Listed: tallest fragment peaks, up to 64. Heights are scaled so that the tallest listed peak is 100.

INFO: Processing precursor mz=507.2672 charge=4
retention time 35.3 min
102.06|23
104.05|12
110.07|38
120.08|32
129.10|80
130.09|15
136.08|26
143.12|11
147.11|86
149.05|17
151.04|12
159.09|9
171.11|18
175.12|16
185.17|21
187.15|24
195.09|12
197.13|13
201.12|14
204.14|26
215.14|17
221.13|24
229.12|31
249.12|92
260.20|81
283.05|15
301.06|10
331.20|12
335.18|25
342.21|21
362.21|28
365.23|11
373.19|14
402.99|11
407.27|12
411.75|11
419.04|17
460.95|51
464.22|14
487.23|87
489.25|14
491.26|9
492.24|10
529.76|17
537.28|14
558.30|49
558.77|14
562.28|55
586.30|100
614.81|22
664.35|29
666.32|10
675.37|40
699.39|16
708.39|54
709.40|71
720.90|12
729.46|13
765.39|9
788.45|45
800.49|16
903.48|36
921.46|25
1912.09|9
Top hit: RSENVIVLGHDGSVVEMGK
ID confidence: almost certain
Modified residues: none
Elemental formula: C85H144N26O29S
Monoisotopic mass: 2025.0313 Da
Mass error: +4.1 ppm
Intensity explained: 38%
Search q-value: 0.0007
Protein: ATP-dependent permease MDL2, mitochondrial (MDL2, P33311)
Taxon: Saccharomyces cerevisiae
Precursor neutral mass: 2025.040 Da
Peak identities: y1 (147.11); y2 (204.14); y3 (335.18); y4 (464.22); y9 (921.46); y10^2+ (529.76); y12^2+ (614.81); y13^2+ (664.35); b3 (373.19); b4 (487.23); b5 (586.30); b6 (699.39); y1-H2O (129.10); y1-NH3 (130.09); a5 (558.30); imm E (102.06); imm M (104.05); imm H (110.07)

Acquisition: Species of origin: Saccharomyces cerevisiae. The sample: material: mitochondria; genotype: wild type; method: Orbitrap Exploris 480, DDA positive mode. The enzyme used for digestion was trypsin. Fragmented by HCD.